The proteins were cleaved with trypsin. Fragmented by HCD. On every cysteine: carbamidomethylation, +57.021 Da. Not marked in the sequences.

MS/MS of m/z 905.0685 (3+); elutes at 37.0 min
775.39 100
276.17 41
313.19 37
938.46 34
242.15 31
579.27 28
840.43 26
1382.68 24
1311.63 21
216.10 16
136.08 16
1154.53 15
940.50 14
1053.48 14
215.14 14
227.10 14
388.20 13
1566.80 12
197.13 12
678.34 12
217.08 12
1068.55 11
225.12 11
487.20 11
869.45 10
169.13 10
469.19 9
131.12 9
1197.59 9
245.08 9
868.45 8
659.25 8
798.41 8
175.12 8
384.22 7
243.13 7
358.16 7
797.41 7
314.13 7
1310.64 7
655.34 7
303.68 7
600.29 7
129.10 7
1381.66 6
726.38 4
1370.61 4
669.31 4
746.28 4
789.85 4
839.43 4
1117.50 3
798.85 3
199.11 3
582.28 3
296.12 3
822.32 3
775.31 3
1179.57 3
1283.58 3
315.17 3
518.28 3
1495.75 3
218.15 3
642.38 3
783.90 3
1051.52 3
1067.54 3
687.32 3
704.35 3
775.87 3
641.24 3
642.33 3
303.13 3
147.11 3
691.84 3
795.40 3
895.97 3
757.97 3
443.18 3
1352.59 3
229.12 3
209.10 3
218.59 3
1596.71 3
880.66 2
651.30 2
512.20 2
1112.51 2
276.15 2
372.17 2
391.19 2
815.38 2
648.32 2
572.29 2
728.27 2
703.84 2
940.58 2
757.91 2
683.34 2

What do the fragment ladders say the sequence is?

Neutral precursor mass: 2712.184 Da, from m/z 905.0685 at charge 3+.

Series: y; read from: C-terminus; start: water plus a proton (19.018):
y1 175.12: +156.10 = R
y2 276.17: +101.05 = T
y3 391.19: +115.02 = D
y5 579.27: +188.08 = possibly G + M, or S + T (order not shown)
y6 678.34: +99.07 = V
y7 775.39: +97.05 = P
y8 938.46: +163.07 = Y
y9 1053.48: +115.02 = D
y10 1154.53: +101.05 = T
y11 1283.58: +129.05 = E
y12 1370.61: +87.03 = S
y14 1596.71: +226.10 = possibly E + P (order not shown)
Intact peptide (MH+) less the final y ion: 1116.48 = an open gap

Take a proton (1.007) as the start and read the b series from the N-terminus:
b2 243.13: +242.12 = possibly E + L/I, or K + N (order not shown)
b3 372.17: +129.04 = E
b4 487.20: +115.03 = D
b5 600.29: +113.09 = L/I
b6 687.32: +87.03 = S
b7 815.38: +128.06 = Q
b 1117.50: +302.12 = an open gap

These singly charged ions give only part of the sequence: {242.12}EDLSQ{302.12}{226.10}SETDYPV{188.08}DTR. L stands for leucine or isoleucine, which have the same mass.

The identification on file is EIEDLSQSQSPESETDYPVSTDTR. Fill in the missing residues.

EI accounts for the 242.12 gap (calc. 242.127).
SQS accounts for the 302.12 gap (calc. 302.123).
PE accounts for the 226.10 gap (calc. 226.095).
ST accounts for the 188.08 gap (calc. 188.080).
Calculated mass 2712.189 Da; observed 2712.184 Da.

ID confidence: 0.99
Peak annotations:
136.08	Imm-Y
169.13	int(PV-28)
175.12	y1
197.13	int(PV)
199.11	int(PE-28)
215.14	a2
216.10	int(SQ)
217.08	int(ES)
225.12	b2-18
227.10	int(PE)
229.12	int(DL)
243.13	b2
245.08	int(ED)
276.17	y2
296.12	int(SPE-18)
303.13	int(SQS)
314.13	int(SPE)
358.16	int(IED)
372.17	b3
388.20	y7^2
391.19	y3
443.18	int(PESE)
469.19	b4-18
487.20	b4
572.29	a5
579.27	y5
582.28	b5-18
600.29	b5
659.25	int(PESETD)
669.31	b6-18
678.34	y6
687.32	b6
775.39	y7
789.85	y14-18^2
798.85	y14^2
815.38	b7
938.46	y8
1053.48	y9
1117.50	b10
1154.53	y10
1283.58	y11
1352.59	y12-18
1370.61	y12
1596.71	y14
Probable co-eluting peptide: LQALANEQAAAAHELEK, charge 2, m/z 903.97; its peaks: y1 147.11, b2 242.15, y2 276.15, b3 313.19, y4 518.28, y5 655.34, y6 726.38, y7 797.41, b8 868.45, y12 1310.64, y13 1381.66